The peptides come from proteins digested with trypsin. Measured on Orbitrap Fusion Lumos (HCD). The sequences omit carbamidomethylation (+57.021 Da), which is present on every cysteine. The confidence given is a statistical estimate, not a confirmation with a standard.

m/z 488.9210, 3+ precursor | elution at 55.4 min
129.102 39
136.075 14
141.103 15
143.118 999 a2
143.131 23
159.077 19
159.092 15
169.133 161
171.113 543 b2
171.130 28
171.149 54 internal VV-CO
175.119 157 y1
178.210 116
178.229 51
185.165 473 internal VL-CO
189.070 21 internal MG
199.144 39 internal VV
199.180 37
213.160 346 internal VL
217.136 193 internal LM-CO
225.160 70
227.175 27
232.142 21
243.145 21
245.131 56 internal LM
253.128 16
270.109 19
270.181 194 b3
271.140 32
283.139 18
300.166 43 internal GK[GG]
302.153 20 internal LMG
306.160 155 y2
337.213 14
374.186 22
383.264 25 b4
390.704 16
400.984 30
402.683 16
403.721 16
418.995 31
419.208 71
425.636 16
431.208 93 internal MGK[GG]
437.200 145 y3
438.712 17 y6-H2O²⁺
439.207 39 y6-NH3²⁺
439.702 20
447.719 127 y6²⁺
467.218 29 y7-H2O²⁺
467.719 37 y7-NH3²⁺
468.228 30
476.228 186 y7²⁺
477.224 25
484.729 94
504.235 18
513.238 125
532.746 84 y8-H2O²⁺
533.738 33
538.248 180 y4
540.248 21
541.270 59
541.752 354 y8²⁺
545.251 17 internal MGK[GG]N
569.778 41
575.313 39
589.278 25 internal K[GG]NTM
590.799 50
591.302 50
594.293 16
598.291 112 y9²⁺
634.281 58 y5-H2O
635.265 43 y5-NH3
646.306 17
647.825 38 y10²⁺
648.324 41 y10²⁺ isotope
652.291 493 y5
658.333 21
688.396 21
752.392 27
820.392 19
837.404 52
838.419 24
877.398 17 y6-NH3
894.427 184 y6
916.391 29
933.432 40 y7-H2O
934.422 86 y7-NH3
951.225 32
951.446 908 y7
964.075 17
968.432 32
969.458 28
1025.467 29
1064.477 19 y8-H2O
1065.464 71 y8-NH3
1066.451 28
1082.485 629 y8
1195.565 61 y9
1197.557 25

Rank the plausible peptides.
AVVLMGK[GG]NTMMR - near certain